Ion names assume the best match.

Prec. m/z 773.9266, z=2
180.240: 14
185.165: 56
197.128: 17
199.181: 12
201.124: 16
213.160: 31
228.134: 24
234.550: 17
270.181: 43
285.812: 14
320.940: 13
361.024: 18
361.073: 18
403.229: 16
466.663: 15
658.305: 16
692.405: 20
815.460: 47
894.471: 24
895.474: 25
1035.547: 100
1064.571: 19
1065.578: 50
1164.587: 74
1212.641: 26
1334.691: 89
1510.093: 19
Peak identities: 185.165 a2 | 213.160 b2 | 270.181 b3 | 403.229 y3 | 815.460 y7 | 1035.547 y9 | 1164.587 y10 | 1334.691 y12
Top hit: IVGLEGYGLEIVER
ID confidence: 90%
Mods: none | Monoisotopic mass: 1545.8403 Da | Error: -1.0 ppm | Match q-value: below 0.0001 | Taxon: Chlorobaculum tepidum | Residues the ladder does not order: I1-V2, G6-Y7, G8-I11, V12-R14

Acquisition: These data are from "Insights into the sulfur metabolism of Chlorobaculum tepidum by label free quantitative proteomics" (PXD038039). Species sampled: Chlorobaculum tepidum TLS. Recorded for this sample: material: whole cell lysate; time: 40 hours post incubation. Protein digestion was performed with trypsin. Fragmentation type: HCD.